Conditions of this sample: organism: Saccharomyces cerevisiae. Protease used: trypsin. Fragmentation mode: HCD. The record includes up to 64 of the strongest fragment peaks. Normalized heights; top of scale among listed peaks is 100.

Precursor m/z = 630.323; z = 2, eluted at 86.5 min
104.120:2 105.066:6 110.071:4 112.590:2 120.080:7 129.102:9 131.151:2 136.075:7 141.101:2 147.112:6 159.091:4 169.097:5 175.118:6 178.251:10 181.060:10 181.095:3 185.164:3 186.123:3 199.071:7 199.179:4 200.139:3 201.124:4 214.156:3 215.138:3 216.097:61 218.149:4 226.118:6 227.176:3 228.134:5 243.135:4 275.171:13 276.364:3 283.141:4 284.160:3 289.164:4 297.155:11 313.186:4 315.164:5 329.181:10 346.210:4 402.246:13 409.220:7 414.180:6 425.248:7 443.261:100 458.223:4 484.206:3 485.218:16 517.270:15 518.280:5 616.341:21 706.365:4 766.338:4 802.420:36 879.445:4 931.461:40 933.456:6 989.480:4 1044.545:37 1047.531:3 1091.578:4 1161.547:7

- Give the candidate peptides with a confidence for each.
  {"SQIEWVDINR": "very high"}

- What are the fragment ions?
  159.09: imm. W, 175.12: y1, 199.07: b2-17, 200.14: internal-IN-28, 215.14: internal-IE-28, 216.10: b2, 228.13: internal-IN, 243.14: internal-IE, 289.16: y2, 329.18: b3, 402.25: y3, 458.22: b4, 517.27: y4, 616.34: y5, 802.42: y6, 931.46: y7, 1044.55: y8

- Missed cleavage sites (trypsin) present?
  None present.

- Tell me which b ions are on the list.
  b2, b3 and b4.

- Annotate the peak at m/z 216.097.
  Peak m/z 216.097 -> b2: the first 2 residues (SQ), charge 1+.